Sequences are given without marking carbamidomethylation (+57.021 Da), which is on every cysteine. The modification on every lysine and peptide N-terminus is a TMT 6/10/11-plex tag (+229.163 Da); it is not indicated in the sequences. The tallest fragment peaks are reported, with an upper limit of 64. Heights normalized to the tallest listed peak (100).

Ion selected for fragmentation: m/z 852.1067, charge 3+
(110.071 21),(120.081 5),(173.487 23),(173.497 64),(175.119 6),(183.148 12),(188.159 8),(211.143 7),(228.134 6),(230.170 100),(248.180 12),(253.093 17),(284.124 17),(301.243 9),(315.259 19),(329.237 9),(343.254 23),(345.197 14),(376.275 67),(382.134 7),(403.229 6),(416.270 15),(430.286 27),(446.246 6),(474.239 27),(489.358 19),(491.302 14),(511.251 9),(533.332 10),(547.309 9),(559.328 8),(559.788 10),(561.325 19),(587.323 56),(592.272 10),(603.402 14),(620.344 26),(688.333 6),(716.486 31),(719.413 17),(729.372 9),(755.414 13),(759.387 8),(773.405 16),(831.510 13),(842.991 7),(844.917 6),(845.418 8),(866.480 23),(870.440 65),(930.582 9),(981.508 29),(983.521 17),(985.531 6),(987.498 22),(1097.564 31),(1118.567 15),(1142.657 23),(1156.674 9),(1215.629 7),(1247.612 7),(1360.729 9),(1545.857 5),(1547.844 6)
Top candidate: DELPADLNPLEHDFVEDK - 99%
PTMs: only the fixed ones
Molecular formula: C108[13C]8H178N24[15N]2O38
Share of listed intensity explained: 59%
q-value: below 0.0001
Precursor neutral mass: 2553.298 Da
Order not fixed by the main ion series: P4-A5, P9-L10
Marked peaks:
imm H: 110.07
imm F: 120.08
internal LP-CO: 183.15
internal LP: 211.14
internal LN: 228.13
whole tag: 230.17
internal HD: 253.09
internal PAD: 284.12
b1: 345.20
y1: 376.28
internal EHD: 382.13
a2: 446.25
b2: 474.24
y2: 491.30
internal PADLN: 511.25
a3: 559.33
y7^2: 559.79
b3: 587.32
internal PLEHD: 592.27
y3: 620.34
y4: 719.41
y10^2: 729.37
b5: 755.41
b13^2: 844.92
b13^2 13C: 845.42
y5: 866.48
b6: 870.44
y6: 981.51
b7: 983.52
b8: 1097.56
y7: 1118.57
y8: 1247.61

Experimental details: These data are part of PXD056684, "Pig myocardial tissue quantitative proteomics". The sample comes from Sus scrofa domesticus. Proteins were digested with trypsin. Spectra were acquired by HCD fragmentation; the instrument was Orbitrap Fusion.